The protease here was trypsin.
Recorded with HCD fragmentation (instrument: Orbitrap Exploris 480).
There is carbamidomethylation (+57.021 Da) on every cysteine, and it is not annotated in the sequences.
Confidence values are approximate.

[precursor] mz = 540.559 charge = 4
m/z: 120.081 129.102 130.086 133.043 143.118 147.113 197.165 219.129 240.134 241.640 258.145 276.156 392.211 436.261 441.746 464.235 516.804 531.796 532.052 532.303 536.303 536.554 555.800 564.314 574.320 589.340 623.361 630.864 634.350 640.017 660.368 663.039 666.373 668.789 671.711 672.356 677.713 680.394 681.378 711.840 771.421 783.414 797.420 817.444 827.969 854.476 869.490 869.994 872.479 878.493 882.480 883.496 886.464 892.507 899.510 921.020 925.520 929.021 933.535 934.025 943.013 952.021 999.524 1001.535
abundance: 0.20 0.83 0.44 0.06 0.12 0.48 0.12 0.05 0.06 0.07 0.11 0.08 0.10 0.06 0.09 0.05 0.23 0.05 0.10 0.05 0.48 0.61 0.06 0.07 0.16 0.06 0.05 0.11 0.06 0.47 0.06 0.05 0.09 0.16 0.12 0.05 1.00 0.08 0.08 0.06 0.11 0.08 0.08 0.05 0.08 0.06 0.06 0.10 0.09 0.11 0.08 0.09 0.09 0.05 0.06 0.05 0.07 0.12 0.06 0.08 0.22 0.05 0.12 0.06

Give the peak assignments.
{"y1-H2O": 129.10, "y1-NH3": 130.09, "y1": 147.11, "y2-H2O": 258.15, "y2": 276.16, "b6-NH3²⁺": 392.21, "b7-NH3²⁺": 441.75, "y4": 464.24, "y9²⁺": 516.80, "parent-NH3⁴⁺": 536.30, "parent-NH3⁴⁺ M+1": 536.55, "b9-NH3²⁺": 555.80, "b9²⁺": 564.31, "y10²⁺": 574.32, "y11²⁺": 630.86, "y16³⁺": 640.02, "b17³⁺": 671.71, "y17³⁺": 677.71, "y12²⁺": 680.39, "b6-NH3": 783.41, "y7-NH3": 817.44, "b7-NH3": 882.48, "b15-NH3²⁺": 883.50, "b7": 899.51, "y8": 933.54, "b16-NH3²⁺": 934.03}

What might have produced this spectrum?
#1 KLSRWEVIDVVRTLSTEK | almost certain